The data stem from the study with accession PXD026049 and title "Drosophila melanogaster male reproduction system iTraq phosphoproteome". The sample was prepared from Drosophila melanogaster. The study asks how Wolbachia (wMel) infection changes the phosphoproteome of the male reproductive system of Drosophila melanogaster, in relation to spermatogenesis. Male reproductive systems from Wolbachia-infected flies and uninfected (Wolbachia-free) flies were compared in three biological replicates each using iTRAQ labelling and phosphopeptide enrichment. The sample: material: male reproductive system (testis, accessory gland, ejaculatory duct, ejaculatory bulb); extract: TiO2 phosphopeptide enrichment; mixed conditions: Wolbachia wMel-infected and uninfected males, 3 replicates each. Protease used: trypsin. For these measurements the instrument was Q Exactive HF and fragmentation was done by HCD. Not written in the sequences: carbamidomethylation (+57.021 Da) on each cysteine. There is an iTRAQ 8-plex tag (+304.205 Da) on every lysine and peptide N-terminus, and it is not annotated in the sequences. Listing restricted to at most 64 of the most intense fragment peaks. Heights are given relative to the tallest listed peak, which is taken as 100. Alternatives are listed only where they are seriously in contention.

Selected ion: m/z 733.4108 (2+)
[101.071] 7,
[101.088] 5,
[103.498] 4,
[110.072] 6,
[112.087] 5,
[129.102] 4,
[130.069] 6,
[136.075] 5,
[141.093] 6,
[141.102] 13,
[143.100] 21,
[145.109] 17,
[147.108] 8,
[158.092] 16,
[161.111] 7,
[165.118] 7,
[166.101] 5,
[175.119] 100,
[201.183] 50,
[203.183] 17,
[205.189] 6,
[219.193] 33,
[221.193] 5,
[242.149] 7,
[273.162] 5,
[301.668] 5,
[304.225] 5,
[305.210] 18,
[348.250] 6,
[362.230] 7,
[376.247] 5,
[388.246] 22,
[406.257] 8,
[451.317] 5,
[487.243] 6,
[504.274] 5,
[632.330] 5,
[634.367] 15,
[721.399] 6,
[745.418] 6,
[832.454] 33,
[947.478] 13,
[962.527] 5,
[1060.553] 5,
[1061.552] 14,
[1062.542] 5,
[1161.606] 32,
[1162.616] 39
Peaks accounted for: 101.071 = Q immonium, 112.087 = R-NH3 immonium, 158.092 = y1-NH3, 175.119 = y1, 305.210 = cleaved tag, 406.257 = b1, 487.243 = y4-NH3, 504.274 = y4, 632.330 = y5, 634.367 = b3, 721.399 = b4, 745.418 = y6, 832.454 = y7, 947.478 = y8, 962.527 = b6, 1060.553 = y9
Shortlist:
- TIDSLQLTDR	0.99
Chemical formula: C55[13C]7H108N17[15N]O22
Mass error: -1.4 ppm
Explained intensity: 40%
Observed mass: 1464.807 Da